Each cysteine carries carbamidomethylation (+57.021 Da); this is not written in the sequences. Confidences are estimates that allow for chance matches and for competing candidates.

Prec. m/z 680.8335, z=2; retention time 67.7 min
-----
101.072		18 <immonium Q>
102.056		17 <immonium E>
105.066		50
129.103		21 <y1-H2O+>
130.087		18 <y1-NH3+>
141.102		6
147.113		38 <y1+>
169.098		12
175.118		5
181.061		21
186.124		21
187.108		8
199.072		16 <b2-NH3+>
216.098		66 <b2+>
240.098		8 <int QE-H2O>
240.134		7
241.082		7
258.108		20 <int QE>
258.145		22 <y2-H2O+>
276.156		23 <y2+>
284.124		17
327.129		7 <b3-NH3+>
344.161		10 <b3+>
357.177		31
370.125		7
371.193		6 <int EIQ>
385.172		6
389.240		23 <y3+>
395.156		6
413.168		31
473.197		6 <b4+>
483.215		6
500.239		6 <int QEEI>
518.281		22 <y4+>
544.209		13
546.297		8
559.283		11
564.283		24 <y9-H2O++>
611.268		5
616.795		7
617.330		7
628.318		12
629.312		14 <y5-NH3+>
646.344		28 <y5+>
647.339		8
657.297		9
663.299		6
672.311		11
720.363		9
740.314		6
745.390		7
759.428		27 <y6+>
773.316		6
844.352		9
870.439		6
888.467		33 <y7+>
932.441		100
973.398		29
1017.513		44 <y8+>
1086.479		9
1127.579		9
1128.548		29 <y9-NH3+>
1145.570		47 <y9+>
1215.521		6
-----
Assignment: SQQEEIQELEK [0.99]
PTMs: none
Molecular formula: C56H93N15O24
Monoisotopic mass: 1359.6518 Da
Mass error: +0.5 ppm
Bonds covered: 9 of 10
From protein: Centrosomal protein 250 (CEP250, A0A8V0ZC94)
Protein's organism: Gallus gallus
Residues whose order the peaks leave open: S1-Q2

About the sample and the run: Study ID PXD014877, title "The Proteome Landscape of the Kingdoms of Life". Enzyme used for proteolysis: trypsin. Peptides were fragmented with HCD and the spectra were recorded on Q Exactive.